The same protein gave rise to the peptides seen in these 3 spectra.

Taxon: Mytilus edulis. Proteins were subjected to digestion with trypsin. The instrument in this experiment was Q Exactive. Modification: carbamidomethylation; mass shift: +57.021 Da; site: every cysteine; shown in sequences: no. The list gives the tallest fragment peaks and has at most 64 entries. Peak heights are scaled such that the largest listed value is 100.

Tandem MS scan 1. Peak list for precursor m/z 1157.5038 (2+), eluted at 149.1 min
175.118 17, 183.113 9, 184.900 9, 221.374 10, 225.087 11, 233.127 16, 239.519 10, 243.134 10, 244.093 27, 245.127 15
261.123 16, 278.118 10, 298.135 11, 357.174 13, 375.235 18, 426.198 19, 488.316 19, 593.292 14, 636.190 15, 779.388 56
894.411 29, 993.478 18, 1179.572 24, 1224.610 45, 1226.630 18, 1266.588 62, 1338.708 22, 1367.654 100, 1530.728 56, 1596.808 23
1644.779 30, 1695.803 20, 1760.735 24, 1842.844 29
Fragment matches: 175.118 (y1 +R), 375.235 (y3 +SL), 488.316 (y4 +L), 779.388 (y6 +CM), 894.411 (y7 +D), 993.478 (y8 +V), 1179.572 (y9 +W), 1266.588 (y10 +S), 1367.654 (y11 +T), 1530.728 (y12 +Y), 1644.779 (y13 +N), 261.123 (b2 +YP), 233.127 (a2), 245.127 (int. PF)
Ranking:
- YPFM(ox)DNYTSWVDCMLSLR (confidence 99%)

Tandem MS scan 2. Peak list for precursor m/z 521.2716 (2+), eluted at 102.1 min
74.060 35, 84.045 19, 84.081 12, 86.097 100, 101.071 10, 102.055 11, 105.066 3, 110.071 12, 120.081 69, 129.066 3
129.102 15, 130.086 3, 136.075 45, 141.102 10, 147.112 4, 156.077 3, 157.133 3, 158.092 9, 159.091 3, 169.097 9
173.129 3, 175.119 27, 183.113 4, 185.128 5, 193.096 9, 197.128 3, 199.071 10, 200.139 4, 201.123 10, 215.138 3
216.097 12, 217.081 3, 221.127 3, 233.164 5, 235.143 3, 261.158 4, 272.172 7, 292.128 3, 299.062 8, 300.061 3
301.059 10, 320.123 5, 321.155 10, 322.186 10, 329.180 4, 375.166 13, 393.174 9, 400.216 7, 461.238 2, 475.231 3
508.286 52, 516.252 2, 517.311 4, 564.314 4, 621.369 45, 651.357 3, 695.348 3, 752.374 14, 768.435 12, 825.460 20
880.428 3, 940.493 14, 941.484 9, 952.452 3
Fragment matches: 175.119 (y1 +R), 508.286 (y4 +GLY), 621.369 (y5 +L), 768.435 (y6 +F), 825.460 (y7 +G), 940.493 (y8 +D), 217.081 (b2 +TD), 158.092 (y1-NH3), 321.155 (y2-NH3), 199.071 (b2-H2O), 74.060 (a1), 233.164 (int. FL-CO), 261.158 (int. FL), 320.123 (int. DGF), 86.097 (imm. L/I), 120.081 (imm. F), 136.075 (imm. Y)
Ranking:
- TDGFLGLYR (confidence 99%)

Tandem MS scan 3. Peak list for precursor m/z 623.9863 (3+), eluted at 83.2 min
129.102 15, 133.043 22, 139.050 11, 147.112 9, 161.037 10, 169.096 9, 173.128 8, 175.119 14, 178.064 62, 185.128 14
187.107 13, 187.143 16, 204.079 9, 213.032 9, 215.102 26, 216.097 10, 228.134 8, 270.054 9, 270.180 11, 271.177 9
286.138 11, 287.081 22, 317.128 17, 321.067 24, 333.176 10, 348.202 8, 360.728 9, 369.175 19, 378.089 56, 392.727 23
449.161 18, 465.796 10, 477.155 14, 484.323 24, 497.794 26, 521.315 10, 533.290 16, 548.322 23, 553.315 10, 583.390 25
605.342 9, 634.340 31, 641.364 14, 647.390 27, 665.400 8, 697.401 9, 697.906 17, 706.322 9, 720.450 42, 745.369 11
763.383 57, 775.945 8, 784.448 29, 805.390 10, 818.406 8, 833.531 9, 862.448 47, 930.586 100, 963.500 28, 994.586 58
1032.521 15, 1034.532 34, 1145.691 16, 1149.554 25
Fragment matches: 175.119 (y1 +R), 548.322 (y4 +IM(ox)I), 647.390 (y5 +V), 784.448 (y6 +H), 392.727 (y6++), 994.586 (y8 +PL), 497.794 (y8++), 605.342 (y10++ +SQ), 697.401 (y12++ +LA), 321.067 (b2 +CC), 378.089 (b3 +G), 477.155 (b4 +V), 271.177 (y2-NH3), 484.323 (y4-CH4SO), 583.390 (y5-CH4SO), 720.450 (y6-CH4SO), 360.728 (y6-CH4SO++), 833.531 (y7-CH4SO), 930.586 (y8-CH4SO), 465.796 (y8-CH4SO++), 553.315 (y9-NH3++), 665.400 (y12-CH4SO++), 133.043 (a1), 449.161 (a4), 270.180 (int. GVL), 317.128 (int. CGV), 348.202 (int. PLH)
Ranking:
- CCGVLASQPLHVIM(ox)IR (confidence 99%)
Apparently also in the isolation window: VDATVETSLGEK, 2+, precursor 624.82. Ions: 147.112 (y1), 215.102 (b2), 286.138 (b3), 333.176 (y3), 533.290 (y5), 634.340 (y6), 763.383 (y7), 862.448 (y8), 963.500 (y9), 1034.532 (y10), 1149.554 (y11)

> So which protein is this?
MTCH (MEDL_12121, A0A8S3QQS7).

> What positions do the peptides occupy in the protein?
TDGFLGLYR (63-71), CCGVLASQPLHVIMIR (132-147), YPFMDNYTSWVDCMLSLR (251-268).

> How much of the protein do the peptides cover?
43 of 303 amino acid residues (14%).